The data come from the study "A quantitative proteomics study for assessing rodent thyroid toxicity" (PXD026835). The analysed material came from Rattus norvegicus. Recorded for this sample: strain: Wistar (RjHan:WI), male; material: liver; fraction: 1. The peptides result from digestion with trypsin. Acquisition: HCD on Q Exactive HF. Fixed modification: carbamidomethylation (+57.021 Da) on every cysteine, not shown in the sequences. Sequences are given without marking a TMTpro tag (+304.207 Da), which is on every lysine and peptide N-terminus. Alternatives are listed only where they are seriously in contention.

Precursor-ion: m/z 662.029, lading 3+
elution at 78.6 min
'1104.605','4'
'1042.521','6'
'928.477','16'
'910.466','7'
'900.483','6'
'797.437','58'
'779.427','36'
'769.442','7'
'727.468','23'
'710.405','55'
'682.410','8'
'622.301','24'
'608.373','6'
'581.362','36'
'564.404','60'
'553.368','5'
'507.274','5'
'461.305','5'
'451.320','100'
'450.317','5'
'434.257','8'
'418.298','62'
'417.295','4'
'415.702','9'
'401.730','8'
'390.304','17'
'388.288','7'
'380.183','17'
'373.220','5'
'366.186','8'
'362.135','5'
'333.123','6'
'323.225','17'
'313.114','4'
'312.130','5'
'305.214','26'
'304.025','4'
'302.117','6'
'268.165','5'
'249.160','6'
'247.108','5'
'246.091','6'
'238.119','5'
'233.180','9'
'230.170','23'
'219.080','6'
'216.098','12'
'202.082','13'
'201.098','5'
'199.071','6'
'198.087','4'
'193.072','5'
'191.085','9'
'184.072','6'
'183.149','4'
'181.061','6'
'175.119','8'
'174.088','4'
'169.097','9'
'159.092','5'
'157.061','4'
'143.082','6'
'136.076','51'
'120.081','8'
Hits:
* LYESMNSQYLK [high, 99%]
Modifications: only the fixed ones | Elemental formula: C77[13C]14H144N16[15N]4O26S | Explained intensity: 70% | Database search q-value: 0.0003 | Measured neutral mass: 1983.065 Da | Order taken from the database: S7-Q8
Labelled peaks: 136.076: imm Y, 174.088: internal-NS-CO, 184.072: internal-NS-H2O, 191.085: internal-SM-CO, 198.087: internal-SQ-H2O, 202.082: internal-NS, 216.098: internal-SQ, 219.080: internal-SM, 246.091: internal-MN, 305.214: tag ion, 333.123: internal-SMN, 390.304: a1, 418.298: b1, 451.320: y1, 553.368: a2, 564.404: y2, 581.362: b2, 682.410: a3, 710.405: b3, 727.468: y3, 769.442: a4, 779.427: b4-H2O, 797.437: b4, 900.483: a5, 910.466: b5-H2O, 928.477: b5, 1042.521: b6